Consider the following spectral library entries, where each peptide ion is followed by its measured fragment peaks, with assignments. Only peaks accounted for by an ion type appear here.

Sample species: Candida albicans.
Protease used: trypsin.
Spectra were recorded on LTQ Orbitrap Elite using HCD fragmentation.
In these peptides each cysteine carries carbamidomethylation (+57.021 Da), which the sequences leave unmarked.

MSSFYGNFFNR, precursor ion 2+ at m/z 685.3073
    104.054; 29 <imm(M)>
    120.082; 100 <imm(F)>
    136.077; 42 <imm(Y)>
    175.120; 20 <y1>
    191.086; 18 <a2>
    201.070; 7 <b2-H2O>
    219.081; 13 <b2>
    272.136; 6 <y2-NH3>
    288.102; 25 <b3-H2O>
    289.163; 5 <y2>
    306.114; 6 <b3>
    436.233; 7 <y3>
    583.300; 8 <y4>
    697.347; 8 <y5>
    737.341; 6 <y6-NH3>
    754.367; 50 <y6>
    917.430; 38 <y7>
    1064.509; 11 <y8>
    1151.532; 15 <y9>
    1238.566; 11 <y10>
Assignment confidence: 99%

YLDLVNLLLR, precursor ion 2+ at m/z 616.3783
    136.077; 100 <imm(Y)>
    158.093; 3 <y1-NH3>
    175.120; 16 <y1>
    185.166; 8 <int(LV-CO)>
    199.181; 6 <int(LL-CO)>
    200.141; 2 <int(NL-CO)>
    201.125; 11 <int(LD-CO)>
    213.161; 4 <int(LV)>
    214.120; 3 <int(VN)>
    227.177; 6 <int(LL)>
    228.135; 4 <int(NL)>
    229.119; 9 <int(LD)>
    249.161; 46 <a2>
    271.179; 3 <y2-NH3>
    277.155; 11 <b2>
    288.204; 3 <y2>
    327.205; 3 <int(LVN)>
    328.190; 4 <int(DLV)>
    341.222; 2 <int(NLL)>
    342.204; 3 <int(LDL)>
    392.184; 17 <b3>
    401.290; 4 <y3>
    514.376; 3 <y4>
    628.418; 16 <y5>
    727.489; 17 <y6>
    840.570; 13 <y7>
    955.599; 44 <y8>
    1068.684; 4 <y9>
Assignment confidence: 99%

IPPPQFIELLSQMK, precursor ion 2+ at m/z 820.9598
    101.072; 14 <imm(Q)>
    102.056; 6 <imm(E)>
    104.054; 11 <imm(M)>
    120.082; 100 <imm(F)>
    129.103; 31 <y1-H2O>
    130.087; 19 <y1-NH3>
    147.114; 35 <y1>
    167.119; 7 <int(PP-CO)>
    173.130; 11 <int(LS-CO)>
    183.114; 9 <int(LS-H2O)>
    183.150; 59 <a2>
    195.114; 11 <int(PP)>
    201.125; 11 <int(LS)>
    211.145; 34 <b2>
    216.099; 9 <int(SQ)>
    226.120; 13 <int(PQ)>
    233.166; 9 <int(FI-CO)>
    261.159; 18 <int(FI)>
    278.156; 16 <y2>
    323.174; 9 <int(PPQ)>
    373.190; 6 <int(PQF)>
    493.248; 16 <y4>
    606.330; 9 <y5>
    658.855; 6 <y11-NH3++>
    667.366; 21 <y11++>
    712.368; 12 <int(PPQFIE)>
    715.894; 73 <y12++>
    719.416; 6 <y6>
    728.404; 5 <int(PQFIEL)>
    764.420; 43 <y13++>
    764.923; 47 <y13++ isotope>
    848.455; 11 <y7>
    922.498; 7 <b8>
    961.541; 6 <y8>
    1035.587; 6 <b9>
    1108.604; 9 <y9>
    1333.731; 17 <y11>
    1430.790; 47 <y12>
Assignment confidence: 99%

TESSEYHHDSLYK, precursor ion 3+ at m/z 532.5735
    102.056; 54 <imm(E)>
    110.072; 59 <imm(H)>
    129.103; 68 <y1-H2O>
    130.087; 49 <y1-NH3>
    136.077; 61 <imm(Y)>
    147.077; 5 <y2-NH3++>
    147.114; 72 <y1>
    203.104; 100 <a2>
    231.099; 30 <b2>
    286.105; 11 <int(ESS-H2O)>
    292.167; 6 <y2-H2O>
    300.119; 5 <b3-H2O>
    304.114; 5 <int(ESS)>
    310.178; 35 <y2>
    340.128; 6 <int(HDS)>
    406.233; 12 <y3-NH3>
    450.223; 12 <y7++>
    453.213; 6 <int(HDSL)>
    510.295; 11 <y4>
    522.749; 8 <y8-H2O++>
    625.330; 9 <y5>
    639.799; 8 <y10++>
    640.297; 9 <y10++ isotope>
    683.311; 23 <y11++>
    738.827; 5 <y12-H2O++>
    739.325; 5 <y12-NH3++>
    762.380; 22 <y6>
    899.440; 12 <y7>
    1062.492; 6 <y8>
Assignment confidence: 99%